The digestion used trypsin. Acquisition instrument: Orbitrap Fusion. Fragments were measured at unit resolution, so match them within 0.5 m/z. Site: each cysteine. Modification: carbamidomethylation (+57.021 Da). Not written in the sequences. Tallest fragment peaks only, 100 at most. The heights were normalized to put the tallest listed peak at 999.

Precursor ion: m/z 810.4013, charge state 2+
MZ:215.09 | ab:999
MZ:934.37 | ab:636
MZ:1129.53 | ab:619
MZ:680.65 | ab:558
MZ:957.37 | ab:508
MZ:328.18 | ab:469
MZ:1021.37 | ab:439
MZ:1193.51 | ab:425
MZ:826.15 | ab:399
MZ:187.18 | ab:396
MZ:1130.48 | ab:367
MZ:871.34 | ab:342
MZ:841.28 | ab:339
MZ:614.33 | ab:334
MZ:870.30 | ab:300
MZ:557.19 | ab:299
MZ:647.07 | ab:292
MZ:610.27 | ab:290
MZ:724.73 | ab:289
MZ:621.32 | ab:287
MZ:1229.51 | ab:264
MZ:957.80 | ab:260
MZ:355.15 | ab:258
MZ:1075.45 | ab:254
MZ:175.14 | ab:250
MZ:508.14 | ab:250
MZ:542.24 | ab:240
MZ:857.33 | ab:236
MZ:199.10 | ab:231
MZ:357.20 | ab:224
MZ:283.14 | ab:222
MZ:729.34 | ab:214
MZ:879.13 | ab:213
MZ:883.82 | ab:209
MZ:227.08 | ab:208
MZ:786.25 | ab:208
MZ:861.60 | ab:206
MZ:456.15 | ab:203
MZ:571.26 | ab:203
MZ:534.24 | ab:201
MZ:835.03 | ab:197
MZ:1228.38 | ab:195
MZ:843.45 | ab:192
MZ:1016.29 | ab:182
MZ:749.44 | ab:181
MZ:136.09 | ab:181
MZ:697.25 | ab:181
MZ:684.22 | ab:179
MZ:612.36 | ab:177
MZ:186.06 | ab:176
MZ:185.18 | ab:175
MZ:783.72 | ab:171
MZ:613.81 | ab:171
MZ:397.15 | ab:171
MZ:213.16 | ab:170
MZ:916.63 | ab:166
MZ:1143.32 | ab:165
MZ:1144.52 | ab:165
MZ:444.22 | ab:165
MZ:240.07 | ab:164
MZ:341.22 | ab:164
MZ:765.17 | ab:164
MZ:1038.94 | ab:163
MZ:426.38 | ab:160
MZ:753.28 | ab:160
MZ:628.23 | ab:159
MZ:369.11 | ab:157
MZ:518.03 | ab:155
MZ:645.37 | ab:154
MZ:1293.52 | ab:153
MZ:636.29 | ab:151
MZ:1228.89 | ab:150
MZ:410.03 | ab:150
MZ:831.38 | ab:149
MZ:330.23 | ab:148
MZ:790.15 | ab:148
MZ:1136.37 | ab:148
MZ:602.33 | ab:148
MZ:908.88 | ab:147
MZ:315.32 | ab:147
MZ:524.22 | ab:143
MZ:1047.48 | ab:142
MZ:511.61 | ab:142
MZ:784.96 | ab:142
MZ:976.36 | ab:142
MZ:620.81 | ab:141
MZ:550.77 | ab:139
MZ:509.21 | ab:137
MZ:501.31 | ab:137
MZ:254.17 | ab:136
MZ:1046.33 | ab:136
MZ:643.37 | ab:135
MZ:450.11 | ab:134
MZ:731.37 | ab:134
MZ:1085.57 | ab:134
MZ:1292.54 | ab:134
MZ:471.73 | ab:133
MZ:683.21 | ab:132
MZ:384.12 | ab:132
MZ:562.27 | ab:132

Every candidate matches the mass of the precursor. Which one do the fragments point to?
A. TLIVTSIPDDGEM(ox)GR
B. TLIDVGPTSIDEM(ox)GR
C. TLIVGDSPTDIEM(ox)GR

C, TLIVGDSPTDIEM(ox)GR.

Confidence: 0.99
What each peak is:
y1	175.14
y4	508.14
y5	621.32
y8	934.37
y9	1021.37
y10	1136.37
y11	1193.51
y12	1292.54
b2	215.09
b3	328.18
a2	187.18
a6	571.26